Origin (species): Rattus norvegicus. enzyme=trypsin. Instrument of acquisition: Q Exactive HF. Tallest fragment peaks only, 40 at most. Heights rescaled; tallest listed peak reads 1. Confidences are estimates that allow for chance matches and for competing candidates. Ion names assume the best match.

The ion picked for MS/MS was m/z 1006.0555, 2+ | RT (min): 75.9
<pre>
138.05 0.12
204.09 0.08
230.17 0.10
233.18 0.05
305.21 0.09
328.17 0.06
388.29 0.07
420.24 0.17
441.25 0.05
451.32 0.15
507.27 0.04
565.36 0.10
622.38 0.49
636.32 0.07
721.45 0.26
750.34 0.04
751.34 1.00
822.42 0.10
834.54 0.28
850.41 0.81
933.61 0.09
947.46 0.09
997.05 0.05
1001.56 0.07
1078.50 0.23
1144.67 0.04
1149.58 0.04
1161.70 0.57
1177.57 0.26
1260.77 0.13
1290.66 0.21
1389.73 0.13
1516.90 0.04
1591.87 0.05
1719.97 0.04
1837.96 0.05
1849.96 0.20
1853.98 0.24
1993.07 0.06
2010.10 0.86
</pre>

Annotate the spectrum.
451.32: y1 +K(tmtpro)
565.36: y2 +N
622.38: y3 +G
721.45: y4 +V
834.54: y5 +L
933.61: y6 +V
1161.70: y8 +PM
1260.77: y9 +V
1591.87: y12 +SED
420.24: b1 +(tmtpro)-D
507.27: b2 +S
636.32: b3 +E
751.34: b4 +D
850.41: b5 +V
947.46: b6 +P
1078.50: b7 +M
1177.57: b8 +V
1290.66: b9 +L
1389.73: b10 +V
1144.67: y8-NH3
822.42: a5
1149.58: a8
997.05: precursor-H2O^2
328.17: internal-VPM
441.25: internal-PMVL
305.21: whole tag

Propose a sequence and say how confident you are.
(tmtpro)-DSEDVPMVLVGNK(tmtpro)
Conf.: secure

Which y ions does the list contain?
y1, y2, y3, y4, y5, y6, y8, y9 and y12.

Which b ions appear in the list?
b1, b2, b3, b4, b5, b6, b7, b8, b9 and b10.